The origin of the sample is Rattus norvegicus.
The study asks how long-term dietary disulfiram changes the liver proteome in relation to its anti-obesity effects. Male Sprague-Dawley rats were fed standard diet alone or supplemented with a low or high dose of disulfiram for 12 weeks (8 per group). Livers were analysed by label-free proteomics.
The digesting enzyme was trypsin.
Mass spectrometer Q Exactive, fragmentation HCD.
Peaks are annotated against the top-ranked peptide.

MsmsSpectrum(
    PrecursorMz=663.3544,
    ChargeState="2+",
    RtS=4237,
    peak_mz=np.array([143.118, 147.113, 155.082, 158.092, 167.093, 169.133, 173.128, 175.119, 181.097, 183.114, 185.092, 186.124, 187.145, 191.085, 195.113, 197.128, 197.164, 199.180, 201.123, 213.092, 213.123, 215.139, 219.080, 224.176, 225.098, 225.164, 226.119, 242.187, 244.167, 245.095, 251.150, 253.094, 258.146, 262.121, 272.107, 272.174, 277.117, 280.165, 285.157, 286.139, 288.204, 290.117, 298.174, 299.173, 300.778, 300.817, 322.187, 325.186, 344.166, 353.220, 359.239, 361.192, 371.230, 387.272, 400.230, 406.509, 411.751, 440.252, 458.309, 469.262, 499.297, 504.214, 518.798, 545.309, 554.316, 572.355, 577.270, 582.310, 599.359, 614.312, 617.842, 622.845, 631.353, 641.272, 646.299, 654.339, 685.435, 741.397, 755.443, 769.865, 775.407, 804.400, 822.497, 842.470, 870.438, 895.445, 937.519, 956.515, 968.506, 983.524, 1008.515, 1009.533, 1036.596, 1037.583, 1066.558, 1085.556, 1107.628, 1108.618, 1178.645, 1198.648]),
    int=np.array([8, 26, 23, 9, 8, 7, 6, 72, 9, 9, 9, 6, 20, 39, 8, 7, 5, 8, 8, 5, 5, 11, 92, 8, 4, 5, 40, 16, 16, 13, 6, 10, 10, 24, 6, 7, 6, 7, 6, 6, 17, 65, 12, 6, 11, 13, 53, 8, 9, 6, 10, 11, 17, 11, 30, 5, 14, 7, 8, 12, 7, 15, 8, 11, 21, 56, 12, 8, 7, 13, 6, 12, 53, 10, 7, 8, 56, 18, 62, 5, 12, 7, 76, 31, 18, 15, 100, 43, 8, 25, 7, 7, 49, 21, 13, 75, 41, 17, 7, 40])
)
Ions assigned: 175.119 [y(1)], 288.204 [y(2)], 387.272 [y(3)], 458.309 [y(4)], 572.355 [y(5)], 685.435 [y(6)], 822.497 [y(7)], 411.751 [y(7) 2+], 937.519 [y(8)], 469.262 [y(8) 2+], 1036.596 [y(9)], 518.798 [y(9) 2+], 1107.628 [y(10)], 554.316 [y(10) 2+], 219.080 [b(2)], 290.117 [b(3)], 504.214 [b(5)], 641.272 [b(6)], 158.092 [y(1)-NH3], 545.309 [y(10)-H2O 2+], 155.082 [b(2)-CH4SO], 226.119 [b(3)-CH4SO], 272.107 [b(3)-H2O], 325.186 [b(4)-CH4SO], 577.270 [b(6)-CH4SO], 804.400 [b(8)-CH4SO], 191.085 [a(2)], 262.121 [a(3)], 631.353 [precursor-CH4SO 2+], 225.098 [int. DH-CO], 251.150 [int. HI], 253.094 [int. DH], 285.157 [int. NAV], 286.139 [int. AVD], 299.173 [int. INA]
Putative IDs:
- M(+15.99)AAVDHINAVLR (prob. 99%)
Error: +1.6 ppm
Share of listed intensity explained: 52%
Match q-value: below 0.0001
Precursor neutral mass: 1324.694 Da
Residues the ladder does not order: M1-A2